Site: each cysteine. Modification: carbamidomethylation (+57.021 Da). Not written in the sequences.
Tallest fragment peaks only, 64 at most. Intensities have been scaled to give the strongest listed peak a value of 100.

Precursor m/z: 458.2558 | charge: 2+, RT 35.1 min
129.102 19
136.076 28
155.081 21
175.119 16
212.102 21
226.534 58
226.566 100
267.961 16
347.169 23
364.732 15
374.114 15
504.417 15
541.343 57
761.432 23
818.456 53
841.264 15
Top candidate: PGGYPGVIR
Estimated confidence: 0.99
Modifications: none
Molecular formula: C42H66N12O11
Calculated mass: 914.4974 Da
Precursor mass error: -0.4 ppm
Cleavages seen: 5 of 8
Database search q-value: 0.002
Precursor neutral mass: 914.497 Da
Order taken from the database: P5-I8
Marked peaks: {"imm. Y": 136.076, "b2": 155.081, "y1": 175.119, "b3": 212.102, "y5": 541.343, "y7": 761.432, "y8": 818.456}

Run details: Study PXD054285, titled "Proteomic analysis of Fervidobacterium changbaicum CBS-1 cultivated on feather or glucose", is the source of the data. Derived from Fervidobacterium changbaicum. Conditions of this sample: strain: CBS-1; genome: CP026721. Proteolysis: trypsin. Instrument: Orbitrap Exploris 480.